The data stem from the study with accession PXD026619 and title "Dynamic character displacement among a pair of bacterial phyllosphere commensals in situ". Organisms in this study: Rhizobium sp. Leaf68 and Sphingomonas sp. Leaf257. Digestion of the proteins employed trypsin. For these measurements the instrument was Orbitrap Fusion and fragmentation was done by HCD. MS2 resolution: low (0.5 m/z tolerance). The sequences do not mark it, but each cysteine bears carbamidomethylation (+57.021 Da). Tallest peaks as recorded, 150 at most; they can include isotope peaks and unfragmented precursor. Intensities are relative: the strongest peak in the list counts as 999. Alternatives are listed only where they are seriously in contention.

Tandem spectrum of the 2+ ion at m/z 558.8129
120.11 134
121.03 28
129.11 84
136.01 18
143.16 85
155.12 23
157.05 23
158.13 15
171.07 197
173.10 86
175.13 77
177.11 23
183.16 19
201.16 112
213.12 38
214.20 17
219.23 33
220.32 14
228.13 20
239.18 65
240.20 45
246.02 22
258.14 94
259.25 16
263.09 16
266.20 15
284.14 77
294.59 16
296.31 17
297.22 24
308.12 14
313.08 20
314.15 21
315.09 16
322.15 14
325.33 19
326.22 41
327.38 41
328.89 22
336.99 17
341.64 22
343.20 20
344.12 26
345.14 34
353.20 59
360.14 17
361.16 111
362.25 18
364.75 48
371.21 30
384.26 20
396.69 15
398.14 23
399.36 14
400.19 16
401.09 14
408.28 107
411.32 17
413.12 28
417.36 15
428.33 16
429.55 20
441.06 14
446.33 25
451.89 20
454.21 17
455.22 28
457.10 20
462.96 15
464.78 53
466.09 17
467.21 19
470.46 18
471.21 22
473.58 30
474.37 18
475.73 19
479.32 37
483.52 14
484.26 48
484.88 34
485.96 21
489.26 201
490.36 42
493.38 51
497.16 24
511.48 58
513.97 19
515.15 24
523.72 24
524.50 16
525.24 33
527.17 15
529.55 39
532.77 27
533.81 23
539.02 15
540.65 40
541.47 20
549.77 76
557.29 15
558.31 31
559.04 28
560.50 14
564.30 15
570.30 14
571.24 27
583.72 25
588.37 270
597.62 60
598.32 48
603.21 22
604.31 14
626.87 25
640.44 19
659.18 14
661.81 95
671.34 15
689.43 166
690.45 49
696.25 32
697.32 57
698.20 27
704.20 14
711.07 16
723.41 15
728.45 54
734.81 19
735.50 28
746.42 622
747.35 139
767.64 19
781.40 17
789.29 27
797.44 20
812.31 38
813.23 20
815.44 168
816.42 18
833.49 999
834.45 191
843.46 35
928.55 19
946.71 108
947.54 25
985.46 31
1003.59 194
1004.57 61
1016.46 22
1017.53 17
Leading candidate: LGLSGTVQWR
Conf.: very high
Mods: none; Formula: C50H81N15O14; Theoretical neutral mass: 1115.6087 Da; Matched intensity: 52%; Cleavages seen: 9 of 9; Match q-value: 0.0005; Residues the ladder does not order: none
Peak labels: 143.16 -> a2, 171.07 -> b2, 175.13 -> y1, 284.14 -> b3, 353.20 -> b4-18, 361.16 -> y2, 362.25 -> y2+i, 371.21 -> b4, 408.28 -> y7-18^2, 489.26 -> y3, 490.36 -> y3+i, 588.37 -> y4, 689.43 -> y5, 690.45 -> y5+i, 746.42 -> y6, 747.35 -> y6+i, 815.44 -> y7-18, 833.49 -> y7, 834.45 -> y7+i, 946.71 -> y8, 947.54 -> y8+i, 1003.59 -> y9, 1004.57 -> y9+i